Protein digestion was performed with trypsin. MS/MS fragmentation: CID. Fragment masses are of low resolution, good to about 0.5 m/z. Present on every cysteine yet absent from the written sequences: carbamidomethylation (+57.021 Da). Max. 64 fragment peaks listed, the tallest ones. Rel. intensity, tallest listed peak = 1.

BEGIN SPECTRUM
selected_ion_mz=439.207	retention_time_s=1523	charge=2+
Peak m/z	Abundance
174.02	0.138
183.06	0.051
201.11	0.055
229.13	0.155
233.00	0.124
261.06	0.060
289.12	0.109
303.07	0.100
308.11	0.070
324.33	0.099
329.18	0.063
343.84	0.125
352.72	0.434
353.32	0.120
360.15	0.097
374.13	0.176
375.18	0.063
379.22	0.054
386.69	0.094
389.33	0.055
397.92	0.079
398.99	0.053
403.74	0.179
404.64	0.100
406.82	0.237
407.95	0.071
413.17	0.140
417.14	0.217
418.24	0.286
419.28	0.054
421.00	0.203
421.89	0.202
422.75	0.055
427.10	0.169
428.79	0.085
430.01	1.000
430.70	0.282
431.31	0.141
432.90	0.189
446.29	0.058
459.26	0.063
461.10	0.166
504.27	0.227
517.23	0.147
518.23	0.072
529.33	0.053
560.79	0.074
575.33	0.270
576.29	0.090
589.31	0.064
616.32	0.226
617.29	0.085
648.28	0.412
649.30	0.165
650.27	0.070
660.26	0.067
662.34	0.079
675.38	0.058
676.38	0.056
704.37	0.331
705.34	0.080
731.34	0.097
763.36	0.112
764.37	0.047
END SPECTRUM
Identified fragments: 174.02 b1 | 201.11 y2-NH3 | 289.12 y3 | 303.07 b2 | 352.72 y8 2+ | 360.15 y4 | 374.13 b3 | 375.18 b3 13C | 417.14 y5 | 430.01 parent-H2O 2+ | 461.10 b4 | 504.27 y6 | 575.33 y7 | 576.29 y7 13C | 589.31 b6 | 660.26 b7 | 704.37 y8 | 705.34 y8 13C | 731.34 b8
Proposed sequence: [Acetyl]-MEASGAAAK (0.99)
Mods: acetylation on the N-terminus
Calculated mass: 876.4011 Da
Share of listed intensity explained: 41%
Bond coverage: 8 of 8
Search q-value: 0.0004